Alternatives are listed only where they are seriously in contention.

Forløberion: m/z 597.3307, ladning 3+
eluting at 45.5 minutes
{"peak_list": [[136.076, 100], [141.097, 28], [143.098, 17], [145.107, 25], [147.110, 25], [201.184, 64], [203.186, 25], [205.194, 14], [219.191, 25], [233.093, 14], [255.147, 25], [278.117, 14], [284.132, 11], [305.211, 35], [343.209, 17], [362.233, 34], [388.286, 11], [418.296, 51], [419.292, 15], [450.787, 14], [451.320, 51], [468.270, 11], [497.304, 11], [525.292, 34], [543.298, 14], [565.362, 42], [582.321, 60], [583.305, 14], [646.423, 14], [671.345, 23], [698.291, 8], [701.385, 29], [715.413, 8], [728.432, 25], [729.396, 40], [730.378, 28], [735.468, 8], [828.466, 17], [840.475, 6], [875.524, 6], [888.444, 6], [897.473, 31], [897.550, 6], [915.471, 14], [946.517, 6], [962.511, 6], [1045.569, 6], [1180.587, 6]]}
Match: (+304.21)-GYGFVSFYNK(+304.21) (confidence 99%)
Modified residues: an iTRAQ 8-plex tag on the N-terminus and an iTRAQ 8-plex tag on K10 | Chemical formula: C72[13C]14H124N18[15N]2O21 | Calculated monoisotopic mass: 1788.9660 Da | Explained intensity: 46% | Protein: Nucleolysin TIAR (TIAL1, Q01085) | Position in protein: 139-148 | Measured neutral mass: 1788.970 Da | Order not fixed by the main ion series: none
Peak labels:
imm. Y	136.076
b3	582.321
y1	451.320
y2	565.362
b4	729.396
tag ion	305.211
b1	362.233
b2	525.292
b6-H2O	897.473
y3	728.432
b5	828.466
b6	915.471
a2	497.304
y5	962.511

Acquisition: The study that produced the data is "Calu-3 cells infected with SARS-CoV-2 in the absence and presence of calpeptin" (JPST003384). Taxon: Homo sapiens. Conditions of this sample: strain: Calu-3; material: cells. For digestion, trypsin was used. Run on TripleTOF 5600.